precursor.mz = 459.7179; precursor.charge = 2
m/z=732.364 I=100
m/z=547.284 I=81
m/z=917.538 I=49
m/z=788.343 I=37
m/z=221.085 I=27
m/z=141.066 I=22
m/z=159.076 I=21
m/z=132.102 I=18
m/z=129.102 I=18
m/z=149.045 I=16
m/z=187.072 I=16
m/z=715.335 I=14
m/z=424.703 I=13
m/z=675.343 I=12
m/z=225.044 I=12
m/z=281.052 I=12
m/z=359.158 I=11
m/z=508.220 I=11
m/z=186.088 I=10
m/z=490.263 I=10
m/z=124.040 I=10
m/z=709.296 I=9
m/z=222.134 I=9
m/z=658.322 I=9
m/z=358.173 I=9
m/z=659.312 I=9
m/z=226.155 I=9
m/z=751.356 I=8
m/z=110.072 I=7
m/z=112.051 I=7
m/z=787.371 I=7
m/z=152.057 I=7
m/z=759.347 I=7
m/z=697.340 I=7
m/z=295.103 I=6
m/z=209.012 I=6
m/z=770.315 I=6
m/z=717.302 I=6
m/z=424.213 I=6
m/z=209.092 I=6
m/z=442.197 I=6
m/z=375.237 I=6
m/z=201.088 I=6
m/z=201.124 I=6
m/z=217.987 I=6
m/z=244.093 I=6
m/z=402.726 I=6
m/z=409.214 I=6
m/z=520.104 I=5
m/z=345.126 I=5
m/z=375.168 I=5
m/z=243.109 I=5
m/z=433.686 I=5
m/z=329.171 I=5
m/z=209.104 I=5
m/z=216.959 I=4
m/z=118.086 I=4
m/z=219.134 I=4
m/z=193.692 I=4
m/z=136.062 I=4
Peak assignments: y1+ at 132.102 | y2+ at 219.134 | y3+ at 375.237 | y4+ at 490.263 | y5+ at 547.284 | y6+ at 675.343 | y7+ at 732.364 | b2+ at 187.072 | b3+ at 244.093 | y2-H2O+ at 201.124 | y6-NH3+ at 658.322 | y6-H2O++ at 329.171 | y7-NH3+ at 715.335 | y7-NH3++ at 358.173 | a2+ at 159.076 | int. GQ at 186.088 | int. GQG at 243.109
Peptide call: GEGQGDRSL
ID confidence: 0.99
PTMs: none | Chemical formula: C35H59N13O16 | Error: +1.1 ppm | Explained intensity: 43% | Bond coverage: 7 of 8 | Source protein: AMP deaminase 2 (AMPD2, Q01433) | Precursor neutral mass: 917.421 Da

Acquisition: The sample under study is from Homo sapiens. Recorded for this sample: material: primary tumor tissue (colon); clinical group: colorectal adenocarcinoma; extract: HLA class I peptides (W6/32 immunoprecipitation). Keep in mind that nobody digested this sample with a protease before measuring it. The data come from Orbitrap Ascend.